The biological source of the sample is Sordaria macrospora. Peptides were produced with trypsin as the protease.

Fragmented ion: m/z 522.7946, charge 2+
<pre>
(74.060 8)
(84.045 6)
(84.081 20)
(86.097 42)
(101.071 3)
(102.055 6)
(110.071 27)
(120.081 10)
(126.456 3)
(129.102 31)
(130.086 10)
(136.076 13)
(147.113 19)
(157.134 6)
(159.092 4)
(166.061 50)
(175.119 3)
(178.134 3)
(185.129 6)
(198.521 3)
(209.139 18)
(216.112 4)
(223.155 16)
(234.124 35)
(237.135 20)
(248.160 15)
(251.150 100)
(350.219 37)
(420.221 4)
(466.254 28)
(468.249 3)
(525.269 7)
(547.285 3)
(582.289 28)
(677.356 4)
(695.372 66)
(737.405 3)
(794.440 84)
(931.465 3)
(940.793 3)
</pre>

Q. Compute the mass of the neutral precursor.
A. Using (m/z − 1.00728) × 2, the mass is 1043.575 Da.

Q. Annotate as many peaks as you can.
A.
| m/z | ion |
|---|---|
| 74.060 | imm. T |
| 84.081 | imm. K-NH3 |
| 86.097 | imm. L/I |
| 110.071 | imm. H |
| 129.102 | y1-H2O |
| 130.086 | y1-NH3 |
| 136.076 | imm. Y |
| 147.113 | y1 |
| 209.139 | internal HV-CO |
| 223.155 | a2 |
| 237.135 | internal HV |
| 248.160 | y2 |
| 251.150 | b2 |
| 350.219 | b3 |
| 466.254 | y9^2+ |
| 468.249 | y4 |
| 525.269 | y5 |
| 582.289 | y6 |
| 677.356 | y7-H2O |
| 695.372 | y7 |
| 794.440 | y8 |

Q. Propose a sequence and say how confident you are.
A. {"IHVLGGGYTK": "99%"}

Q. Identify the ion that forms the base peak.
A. m/z 251.150, ion b2, the first 2 residues (IH), charge 1+.